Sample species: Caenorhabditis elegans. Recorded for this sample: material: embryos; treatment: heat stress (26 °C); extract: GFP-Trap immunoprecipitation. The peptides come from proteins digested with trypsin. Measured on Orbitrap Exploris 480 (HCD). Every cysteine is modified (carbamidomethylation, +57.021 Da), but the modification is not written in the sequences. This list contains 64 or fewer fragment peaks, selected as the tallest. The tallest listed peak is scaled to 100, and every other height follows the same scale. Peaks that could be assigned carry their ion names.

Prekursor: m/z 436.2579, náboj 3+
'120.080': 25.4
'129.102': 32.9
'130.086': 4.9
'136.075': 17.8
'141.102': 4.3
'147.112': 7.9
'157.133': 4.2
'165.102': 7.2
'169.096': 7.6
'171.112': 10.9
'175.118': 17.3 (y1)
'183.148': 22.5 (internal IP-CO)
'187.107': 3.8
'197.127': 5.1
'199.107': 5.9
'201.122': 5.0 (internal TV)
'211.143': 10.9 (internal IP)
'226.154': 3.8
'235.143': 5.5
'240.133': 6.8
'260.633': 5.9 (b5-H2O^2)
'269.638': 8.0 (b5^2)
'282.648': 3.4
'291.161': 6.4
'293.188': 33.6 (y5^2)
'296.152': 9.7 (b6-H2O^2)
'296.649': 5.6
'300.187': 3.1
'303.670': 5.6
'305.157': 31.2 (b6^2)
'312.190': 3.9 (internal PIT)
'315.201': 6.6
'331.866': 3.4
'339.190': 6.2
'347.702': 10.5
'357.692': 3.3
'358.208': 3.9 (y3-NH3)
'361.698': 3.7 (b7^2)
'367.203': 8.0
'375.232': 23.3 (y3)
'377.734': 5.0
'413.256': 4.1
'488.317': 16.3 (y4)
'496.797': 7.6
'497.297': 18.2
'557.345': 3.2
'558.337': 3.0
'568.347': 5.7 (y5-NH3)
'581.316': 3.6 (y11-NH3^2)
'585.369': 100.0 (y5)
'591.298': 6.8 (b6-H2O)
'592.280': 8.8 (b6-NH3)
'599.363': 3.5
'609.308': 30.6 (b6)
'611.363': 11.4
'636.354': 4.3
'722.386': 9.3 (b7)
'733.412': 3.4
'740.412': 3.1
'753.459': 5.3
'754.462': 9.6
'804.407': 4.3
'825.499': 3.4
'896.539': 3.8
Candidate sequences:
* KAHNSAIPITVR, probability 99%
Formula: C57H99N19O16
Calculated mass: 1305.7517 Da
Mass error: +0.1 ppm
Share of listed intensity explained: 54%
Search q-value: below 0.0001
Protein's organism: Caenorhabditis elegans
Measured neutral mass: 1305.752 Da